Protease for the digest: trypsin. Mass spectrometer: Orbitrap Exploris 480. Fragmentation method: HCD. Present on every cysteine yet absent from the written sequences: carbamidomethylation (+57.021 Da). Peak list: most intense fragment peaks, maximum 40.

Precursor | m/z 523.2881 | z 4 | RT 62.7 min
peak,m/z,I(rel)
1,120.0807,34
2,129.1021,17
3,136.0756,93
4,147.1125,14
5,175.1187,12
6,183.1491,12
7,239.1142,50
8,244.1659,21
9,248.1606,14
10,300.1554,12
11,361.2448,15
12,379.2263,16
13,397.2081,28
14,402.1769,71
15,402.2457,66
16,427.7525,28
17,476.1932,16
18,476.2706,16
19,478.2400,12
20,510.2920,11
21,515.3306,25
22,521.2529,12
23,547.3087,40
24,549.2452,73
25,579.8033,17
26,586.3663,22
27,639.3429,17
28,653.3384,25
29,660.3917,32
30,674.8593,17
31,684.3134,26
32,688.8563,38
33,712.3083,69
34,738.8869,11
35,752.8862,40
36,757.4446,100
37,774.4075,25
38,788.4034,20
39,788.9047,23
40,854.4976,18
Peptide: RGYTPEAIRNFAQAIGVAR, good
Molecular formula: C92H148N30O26
Mass error: +2.5 ppm
Bond coverage: 8 of 18
Observed mass: 2089.123 Da
Order taken from the database: R1-T4, P5-N10, G16-A18
Explained peaks:
- y1, 175.1187
- y4, 402.2457
- y5, 515.3306
- y6, 586.3663
- b4, 478.2400
- b10++, 579.8033
- b11++, 653.3384
- b12++, 688.8563
- b13++, 752.8862
- b14++, 788.4034
- b18+++, 639.3429
- imm(F), 120.0807
- imm(Y), 136.0756
- b14++ M+1, 788.9047
Likely interfering peptide: THYFYPPLADLTK, charge 3, m/z 522.61; its peaks: y1 147.1125, b2 239.1142, y2 248.1606, y3 361.2448, b3 402.1769, y4 476.2706, y5 547.3087, b4 549.2452, y6 660.3917, b5 712.3083, y7 757.4446, y8 854.4976